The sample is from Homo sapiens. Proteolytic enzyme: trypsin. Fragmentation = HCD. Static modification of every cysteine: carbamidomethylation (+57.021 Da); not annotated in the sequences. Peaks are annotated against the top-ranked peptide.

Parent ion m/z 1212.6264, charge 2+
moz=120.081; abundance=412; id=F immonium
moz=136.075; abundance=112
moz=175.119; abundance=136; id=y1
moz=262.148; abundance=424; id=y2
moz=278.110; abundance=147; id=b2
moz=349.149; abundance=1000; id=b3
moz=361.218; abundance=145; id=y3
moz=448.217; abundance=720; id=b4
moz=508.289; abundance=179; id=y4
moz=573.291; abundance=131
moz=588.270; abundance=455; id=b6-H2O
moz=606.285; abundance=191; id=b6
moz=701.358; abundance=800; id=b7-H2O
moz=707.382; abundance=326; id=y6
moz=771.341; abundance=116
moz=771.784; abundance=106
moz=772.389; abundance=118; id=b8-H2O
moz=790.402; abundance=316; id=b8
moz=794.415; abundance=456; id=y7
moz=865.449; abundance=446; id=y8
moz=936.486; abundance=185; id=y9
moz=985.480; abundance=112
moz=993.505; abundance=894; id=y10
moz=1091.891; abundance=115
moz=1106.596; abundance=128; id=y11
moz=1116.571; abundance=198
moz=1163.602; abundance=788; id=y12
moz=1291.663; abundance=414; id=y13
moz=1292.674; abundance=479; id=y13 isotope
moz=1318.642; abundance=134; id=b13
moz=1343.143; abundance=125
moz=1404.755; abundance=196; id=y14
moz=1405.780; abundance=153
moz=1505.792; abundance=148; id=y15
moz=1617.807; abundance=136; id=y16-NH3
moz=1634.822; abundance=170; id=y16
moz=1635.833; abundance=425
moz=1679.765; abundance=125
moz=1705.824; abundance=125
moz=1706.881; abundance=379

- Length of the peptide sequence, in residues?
  24 residues.

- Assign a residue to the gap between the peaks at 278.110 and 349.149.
  The observed gap, 71.039, agrees with the residue mass of alanine (A), 71.037.

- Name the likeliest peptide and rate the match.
  (+43.01)-SFAVGTLAETIQGLGAASAQFVSR (0.99)